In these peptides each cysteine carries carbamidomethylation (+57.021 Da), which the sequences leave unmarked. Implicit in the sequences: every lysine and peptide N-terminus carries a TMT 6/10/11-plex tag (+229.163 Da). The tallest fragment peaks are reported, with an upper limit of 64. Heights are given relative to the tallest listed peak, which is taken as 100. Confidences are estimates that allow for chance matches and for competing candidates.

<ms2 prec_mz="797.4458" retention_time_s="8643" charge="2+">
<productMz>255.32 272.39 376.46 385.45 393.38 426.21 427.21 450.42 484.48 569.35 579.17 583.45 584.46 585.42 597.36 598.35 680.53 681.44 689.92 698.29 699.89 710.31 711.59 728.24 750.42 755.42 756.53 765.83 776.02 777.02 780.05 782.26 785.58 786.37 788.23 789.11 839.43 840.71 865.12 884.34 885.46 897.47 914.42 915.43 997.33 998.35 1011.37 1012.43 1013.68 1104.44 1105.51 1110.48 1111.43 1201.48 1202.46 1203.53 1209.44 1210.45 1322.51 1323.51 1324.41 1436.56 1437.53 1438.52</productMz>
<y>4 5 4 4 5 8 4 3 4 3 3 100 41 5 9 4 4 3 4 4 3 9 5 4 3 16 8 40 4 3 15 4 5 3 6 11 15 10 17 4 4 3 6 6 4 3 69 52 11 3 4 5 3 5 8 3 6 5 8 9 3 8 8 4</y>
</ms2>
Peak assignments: y5+ = 583.45; y6+ = 698.29; y7+ = 755.42; y8+ = 884.34; y11+ = 1201.48; b3+ = 597.36; b4+ = 710.31; b5+ = 839.43; b7+ = 1011.37; b8+ = 1110.48; b9+ = 1209.44; b10+ = 1322.51; b3-H2O+ = 579.17; a3+ = 569.35; y5+ isotope = 584.46; b3+ isotope = 598.35; y7+ isotope = 756.53; b7+ isotope = 1012.43; b8+ isotope = 1111.43; b9+ isotope = 1210.45
Best hit: YGFIEGN(deam)VVIPR, probability 0.99
Mods: deamidation on N7
Theoretical neutral mass: 1592.8765 Da
Explained intensity: 57%
Bonds covered: 9 of 11
Protein: CD44 antigen (Cd44, P15379)
Location: 81-92
Taxon: Mus musculus
Precursor neutral mass: 1592.877 Da

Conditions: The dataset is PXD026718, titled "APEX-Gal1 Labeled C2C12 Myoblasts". The sample was taken from Mus musculus. Conditions of this sample: strain: C2C12; material: myoblast cells; treatment: APEX-galectin-1 proximity labeling; extract: streptavidin enrichment of biotinylated proteins. Digested with trypsin. Data were collected with CID fragmentation on Orbitrap Fusion. Expect fragment mass errors of up to 0.5 m/z.